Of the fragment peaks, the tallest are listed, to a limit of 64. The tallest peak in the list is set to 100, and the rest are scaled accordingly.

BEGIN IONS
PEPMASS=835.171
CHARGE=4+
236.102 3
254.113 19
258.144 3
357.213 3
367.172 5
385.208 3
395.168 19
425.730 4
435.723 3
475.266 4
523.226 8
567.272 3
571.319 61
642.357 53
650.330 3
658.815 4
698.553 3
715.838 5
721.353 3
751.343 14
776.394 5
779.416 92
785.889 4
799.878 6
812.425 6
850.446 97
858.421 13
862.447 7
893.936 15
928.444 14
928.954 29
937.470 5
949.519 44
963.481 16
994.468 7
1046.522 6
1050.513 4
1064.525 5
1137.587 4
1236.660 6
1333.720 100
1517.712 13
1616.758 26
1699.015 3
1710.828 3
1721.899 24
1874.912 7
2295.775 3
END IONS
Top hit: AEGHQDLVITHNDSVVASMPSSLVAHAPLADR (0.99)
Theoretical neutral mass: 3336.6521 Da | Matched intensity: 90% | Bonds covered: 19 of 31 | Organism: Nitrososphaera viennensis | Order not shown by the fragments: A1-E2, G3-H4, D6-L7, V8-I9, H11-D13, S21-L23, P28-R32
Matched peaks: y13 1333.720, y8 850.446, y7 779.416, y5 571.319, y6 642.357, y9 949.519, b18-17^2 928.954, b15 1616.758, y17 1721.899, b4 395.168, b9 963.481, b17^2 893.936, b7 751.343, b18-18^2 928.444, b16^2 858.421, b14 1517.712, b5 523.226, b19-17^2 994.468, b15-18^2 799.878, y30^3 1046.522, y12 1236.660, b18^2 937.470, y15^2 776.394, b7-18^2 367.172, b10 1064.525, b13^2 715.838, y22^2 1137.587, y9^2 475.266, y8^2 425.730, internal-SVVA 357.213, internal-PSSL 385.208, internal-VAS 258.144

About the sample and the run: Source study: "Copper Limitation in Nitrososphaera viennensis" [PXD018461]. Sample source (organism): Nitrososphaera viennensis EN76. Sample conditions: strain: EN76; material: cells; treatment: copper limitation (TETA chelator); time: 13 days; extract: TRIzol protein extract. Enzymatic digestion was performed using trypsin. The peptides were measured on Q Exactive Plus. Fragment m/z values are singly charged equivalents where a charge could be assigned, and as recorded otherwise.